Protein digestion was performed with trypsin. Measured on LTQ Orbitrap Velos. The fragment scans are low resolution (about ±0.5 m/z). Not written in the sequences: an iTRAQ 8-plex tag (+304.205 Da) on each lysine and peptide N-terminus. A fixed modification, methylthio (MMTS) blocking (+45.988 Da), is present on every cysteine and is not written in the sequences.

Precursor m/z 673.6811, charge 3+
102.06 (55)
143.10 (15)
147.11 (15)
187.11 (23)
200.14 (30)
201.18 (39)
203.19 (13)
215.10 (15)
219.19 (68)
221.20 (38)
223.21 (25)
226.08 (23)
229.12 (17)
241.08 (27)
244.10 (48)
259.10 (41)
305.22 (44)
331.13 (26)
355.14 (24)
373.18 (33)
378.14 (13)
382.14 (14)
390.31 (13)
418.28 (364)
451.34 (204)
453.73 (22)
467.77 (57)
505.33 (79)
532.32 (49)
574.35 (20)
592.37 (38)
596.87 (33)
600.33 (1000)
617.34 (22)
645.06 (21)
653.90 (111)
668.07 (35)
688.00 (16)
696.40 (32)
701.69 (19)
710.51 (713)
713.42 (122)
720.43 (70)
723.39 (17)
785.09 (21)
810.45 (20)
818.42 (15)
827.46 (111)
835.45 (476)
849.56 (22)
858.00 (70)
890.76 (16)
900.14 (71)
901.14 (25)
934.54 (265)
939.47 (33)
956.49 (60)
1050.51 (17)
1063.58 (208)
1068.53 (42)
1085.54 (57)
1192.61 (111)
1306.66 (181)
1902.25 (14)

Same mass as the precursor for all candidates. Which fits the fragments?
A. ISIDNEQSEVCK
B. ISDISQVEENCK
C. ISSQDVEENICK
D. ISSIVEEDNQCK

C (ISSQDVEENICK). Matched b and y ions by option: 6 for A, 5 for B, 16 for C and 6 for D.

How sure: near certain
Peak labels: 600.33 (y2) | 710.51 (b10++) | 835.45 (b5) | 418.28 (b1) | 934.54 (b6) | 1063.58 (b7) | 451.34 (y1) | 1306.66 (b9) | 713.42 (y3) | 1192.61 (b8) | 827.46 (y4) | 653.90 (b9++) | 505.33 (b2) | 720.43 (b4) | 956.49 (y5) | 1085.54 (y6) | 467.77 (b6++) | 532.32 (b7++) | 1068.53 (y6-NH3) | 592.37 (b3) | 596.87 (b8++) | 939.47 (y5-NH3) | 696.40 (y3-NH3) | 226.08 (y1++) | 785.09 (b11++) | 645.06 (b9-H2O++) | 574.35 (b3-H2O) | 390.31 (a1)